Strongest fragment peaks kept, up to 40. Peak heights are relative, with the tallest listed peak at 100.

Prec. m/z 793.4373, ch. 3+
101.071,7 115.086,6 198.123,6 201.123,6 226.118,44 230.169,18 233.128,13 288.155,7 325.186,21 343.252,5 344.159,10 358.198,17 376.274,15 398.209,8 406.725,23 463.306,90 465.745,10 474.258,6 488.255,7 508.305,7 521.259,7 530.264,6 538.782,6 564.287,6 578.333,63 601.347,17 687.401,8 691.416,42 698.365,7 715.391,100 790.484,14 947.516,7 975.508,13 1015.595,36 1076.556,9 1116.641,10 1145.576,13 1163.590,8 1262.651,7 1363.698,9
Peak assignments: y1 (376.274) | y2 (463.306) | y3 (578.333) | y4 (691.416) | y5 (790.484) | y7 (1015.595) | y7²⁺ (508.305) | y8 (1116.641) | b1 (343.252) | b4 (601.347) | b5 (715.391) | b7 (975.508) | b8 (1076.556) | b9 (1163.590) | b10 (1262.651) | b11 (1363.698) | b5-NH3 (698.365) | b9-H2O (1145.576) | a5 (687.401) | a7 (947.516) | internal PQ-CO (198.123) | internal VT (201.123) | internal PQ (226.118) | internal TSV (288.155) | internal PQV (325.186) | imm. Q (101.071) | cleaved tag (230.169)
ID: [+229.1629]-LSGNNPYTSVTPQVIN[+0.9840]SK[+229.1629], 0.99
Mods: a TMT 6/10/11-plex tag on the N-terminus, deamidation on N16 and a TMT 6/10/11-plex tag on K18
Formula: C99[13C]8H174N24[15N]2O34
Matched intensity: 82%
Bonds covered: 13 of 17
Protein match: Alpha-actinin-4 (ACTN4, Q90734)
Position in protein: 598-615
Precursor neutral mass: 2377.290 Da
Residues the ladder does not order: S2-N4, P6-Y7, P12-Q13

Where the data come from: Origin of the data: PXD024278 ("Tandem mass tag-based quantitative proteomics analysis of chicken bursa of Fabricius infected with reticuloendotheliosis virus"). Taxon: Gallus gallus. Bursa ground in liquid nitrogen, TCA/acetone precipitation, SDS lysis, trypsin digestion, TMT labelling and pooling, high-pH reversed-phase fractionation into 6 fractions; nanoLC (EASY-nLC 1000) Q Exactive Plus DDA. Recorded for this sample: strain: specific-pathogen-free chicken; material: bursa of Fabricius; fraction: 5. Digestion: trypsin. Instrument and fragmentation method: Q Exactive Plus, HCD.